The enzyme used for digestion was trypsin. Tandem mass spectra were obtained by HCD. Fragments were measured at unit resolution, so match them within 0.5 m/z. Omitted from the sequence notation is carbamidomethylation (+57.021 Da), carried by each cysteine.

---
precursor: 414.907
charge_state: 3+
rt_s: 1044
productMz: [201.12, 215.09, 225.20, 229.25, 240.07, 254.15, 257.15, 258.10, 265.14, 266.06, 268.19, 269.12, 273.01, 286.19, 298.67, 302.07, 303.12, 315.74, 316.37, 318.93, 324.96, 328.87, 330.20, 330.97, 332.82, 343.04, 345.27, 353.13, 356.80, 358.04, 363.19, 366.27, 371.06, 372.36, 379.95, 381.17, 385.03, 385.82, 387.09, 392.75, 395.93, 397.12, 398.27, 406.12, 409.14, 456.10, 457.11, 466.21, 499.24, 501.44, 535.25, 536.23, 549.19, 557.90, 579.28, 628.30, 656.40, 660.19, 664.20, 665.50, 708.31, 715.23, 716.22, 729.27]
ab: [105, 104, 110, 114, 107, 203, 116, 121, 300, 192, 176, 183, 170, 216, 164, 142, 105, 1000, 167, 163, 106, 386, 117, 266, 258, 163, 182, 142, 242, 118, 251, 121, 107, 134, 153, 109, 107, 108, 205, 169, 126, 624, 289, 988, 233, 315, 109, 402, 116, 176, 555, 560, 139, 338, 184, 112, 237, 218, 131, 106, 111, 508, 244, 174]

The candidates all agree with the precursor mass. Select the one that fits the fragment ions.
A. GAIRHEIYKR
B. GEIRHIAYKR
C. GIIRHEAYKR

Final answer: A, GAIRHEIYKR.

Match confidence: very high, 99%
Fragment assignments: 535.25 is b5 or b9^2 | 466.21 is y3 | 557.90 is y8^2 | 332.82 is b6^2 | 579.28 is y4 | 268.19 is b5^2 | 501.44 is y7^2 | 664.20 is b6 | 708.31 is y5